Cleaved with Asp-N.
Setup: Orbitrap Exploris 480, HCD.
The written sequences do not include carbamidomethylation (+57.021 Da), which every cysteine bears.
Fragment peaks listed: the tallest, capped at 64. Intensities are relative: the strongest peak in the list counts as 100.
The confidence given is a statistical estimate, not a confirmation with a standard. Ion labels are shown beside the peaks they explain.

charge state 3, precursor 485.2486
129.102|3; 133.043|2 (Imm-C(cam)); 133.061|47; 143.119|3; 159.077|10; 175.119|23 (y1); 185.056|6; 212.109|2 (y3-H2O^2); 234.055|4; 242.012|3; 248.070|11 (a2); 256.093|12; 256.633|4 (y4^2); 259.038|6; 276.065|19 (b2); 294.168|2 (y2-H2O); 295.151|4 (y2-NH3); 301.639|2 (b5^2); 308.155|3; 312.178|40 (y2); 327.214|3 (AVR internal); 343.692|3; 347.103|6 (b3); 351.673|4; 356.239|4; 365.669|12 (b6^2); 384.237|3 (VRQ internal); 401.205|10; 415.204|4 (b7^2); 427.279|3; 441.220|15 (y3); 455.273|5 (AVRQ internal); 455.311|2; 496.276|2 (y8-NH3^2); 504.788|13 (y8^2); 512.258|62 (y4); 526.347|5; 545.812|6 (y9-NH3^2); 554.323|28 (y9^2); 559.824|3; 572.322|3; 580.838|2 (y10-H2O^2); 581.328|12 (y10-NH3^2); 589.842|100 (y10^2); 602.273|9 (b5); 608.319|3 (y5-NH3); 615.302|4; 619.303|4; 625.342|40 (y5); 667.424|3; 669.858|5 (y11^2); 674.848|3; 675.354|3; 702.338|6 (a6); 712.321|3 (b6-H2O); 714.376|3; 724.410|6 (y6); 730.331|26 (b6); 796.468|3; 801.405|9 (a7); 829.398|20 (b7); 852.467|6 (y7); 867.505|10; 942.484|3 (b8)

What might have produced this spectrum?
DCAVRQVLAEHR - 99%

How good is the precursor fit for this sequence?
Error -1.1 ppm vs. calculated m/z 485.2491.

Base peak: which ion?
m/z 589.842, ion y10^2, the last 10 residues (AVRQVLAEHR), charge 2+.

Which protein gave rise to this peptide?
PHD and RING finger domain-containing protein 1-like (LOC113500189, A0A7E5W7U6), residues 871 to 882.